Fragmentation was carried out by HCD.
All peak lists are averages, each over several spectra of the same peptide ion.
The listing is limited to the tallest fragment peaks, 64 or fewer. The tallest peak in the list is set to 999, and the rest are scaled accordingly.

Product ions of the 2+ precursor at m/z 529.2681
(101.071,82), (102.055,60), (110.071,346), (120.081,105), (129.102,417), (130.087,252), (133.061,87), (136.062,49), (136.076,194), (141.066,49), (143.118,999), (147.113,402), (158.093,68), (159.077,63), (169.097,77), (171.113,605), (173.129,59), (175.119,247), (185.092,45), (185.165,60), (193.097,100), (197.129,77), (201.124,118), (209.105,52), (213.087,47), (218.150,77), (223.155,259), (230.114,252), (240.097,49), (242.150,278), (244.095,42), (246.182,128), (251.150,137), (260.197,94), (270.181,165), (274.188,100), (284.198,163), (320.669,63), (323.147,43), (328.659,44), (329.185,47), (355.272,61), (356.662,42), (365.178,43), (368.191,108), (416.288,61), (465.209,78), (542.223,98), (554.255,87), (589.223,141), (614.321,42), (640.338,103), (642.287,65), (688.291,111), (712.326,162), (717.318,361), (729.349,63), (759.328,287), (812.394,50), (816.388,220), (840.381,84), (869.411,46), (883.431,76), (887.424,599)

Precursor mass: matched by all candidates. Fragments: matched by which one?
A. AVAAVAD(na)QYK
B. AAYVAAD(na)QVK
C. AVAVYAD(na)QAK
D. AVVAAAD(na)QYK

Answer: C
The matched b and y ions number 5 for A, 2 for B, 10 for C and 5 for D.

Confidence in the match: confident
Peak annotations: 147.113 -> y1; 218.150 -> y2; 554.255 -> y5; 717.318 -> y6; 816.388 -> y7; 887.424 -> y8; 171.113 -> b2; 242.150 -> b3; 712.326 -> b7; 840.381 -> b8; 129.102 -> y1-H2O; 130.087 -> y1-NH3; 201.124 -> y2-NH3; 329.185 -> y3-NH3; 465.209 -> y4-H2O; 869.411 -> y8-H2O; 143.118 -> a2; 812.394 -> a8; 270.181 -> internal VAV; 101.071 -> Imm-Q; 136.076 -> Imm-Y